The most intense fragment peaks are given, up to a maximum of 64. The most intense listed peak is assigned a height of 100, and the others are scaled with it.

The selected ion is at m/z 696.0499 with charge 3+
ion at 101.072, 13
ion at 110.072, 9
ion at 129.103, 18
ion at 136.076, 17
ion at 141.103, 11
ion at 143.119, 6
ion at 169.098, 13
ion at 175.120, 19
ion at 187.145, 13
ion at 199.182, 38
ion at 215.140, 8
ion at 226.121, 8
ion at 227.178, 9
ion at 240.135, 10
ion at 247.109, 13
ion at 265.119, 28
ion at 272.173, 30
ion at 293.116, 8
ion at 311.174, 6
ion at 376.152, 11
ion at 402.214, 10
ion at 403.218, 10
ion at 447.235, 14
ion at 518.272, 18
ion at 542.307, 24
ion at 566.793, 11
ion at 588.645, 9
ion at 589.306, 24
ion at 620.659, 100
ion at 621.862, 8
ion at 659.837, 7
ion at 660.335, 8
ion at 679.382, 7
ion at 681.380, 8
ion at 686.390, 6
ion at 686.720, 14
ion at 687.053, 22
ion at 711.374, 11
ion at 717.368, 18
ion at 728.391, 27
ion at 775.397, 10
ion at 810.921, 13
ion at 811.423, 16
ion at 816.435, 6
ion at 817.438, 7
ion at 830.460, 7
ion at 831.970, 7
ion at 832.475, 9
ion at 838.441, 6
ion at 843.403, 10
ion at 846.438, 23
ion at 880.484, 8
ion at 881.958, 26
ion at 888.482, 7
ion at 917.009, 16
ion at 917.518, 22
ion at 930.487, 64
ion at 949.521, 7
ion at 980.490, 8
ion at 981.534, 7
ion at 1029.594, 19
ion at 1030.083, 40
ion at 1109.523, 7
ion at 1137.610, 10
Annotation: 175.120 is y_1 +R | 542.307 is y_5 | 728.391 is y_6 +W | 980.490 is y_8 +HD | 1109.523 is y_9 +E | 711.374 is y_12(2+) +ALK | 775.397 is y_13(2+) +Q | 810.921 is y_14(2+) +A | 846.438 is y_15(2+) +A | 881.958 is y_16(2+) +A | 930.487 is y_17(2+) +P | 620.659 is y_17(3+) | 227.178 is b_2 +LL | 199.182 is a_2 | 240.135 is internal PAA | 311.174 is internal PAAA | 101.072 is imm(Q) | 110.072 is imm(H) | 811.423 is y_14(2+) iso1
Proposed sequence: LLPAAAQALKEHDWPGNVR
How sure: 0.99
Other candidates: none close
Formula: C94H148N28O26
Error: +7.6 ppm
Matched intensity: 44%
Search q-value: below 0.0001
Source protein: Arginine utilization regulatory protein RocR (DEACI_0843, A0A8S0WWD0)
Residues: 363-381
Organism: Acididesulfobacillus acetoxydans
Measured neutral mass: 2085.128 Da
Likely also present: EYTLTNPQGLHARPASLLVQAAGQSR, 4+, precursor 695.37. Ions: 293.116 is b_2 | 447.235 is y_4 | 518.272 is y_5 | 589.306 is y_6 | 717.368 is y_7 | 816.435 is y_8

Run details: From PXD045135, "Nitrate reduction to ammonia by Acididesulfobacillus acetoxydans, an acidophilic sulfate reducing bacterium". The sample originates from Acididesulfobacillus acetoxydans. The sample: strain: DSM 29876; material: cells; medium: anoxic basal medium with glycerol and yeast extract; time: mid-exponential phase; treatment: nitrate as electron acceptor (20 mM nitrate). Digestion protease: trypsin. MS2 spectra: HCD, acquired on Orbitrap Exploris 480.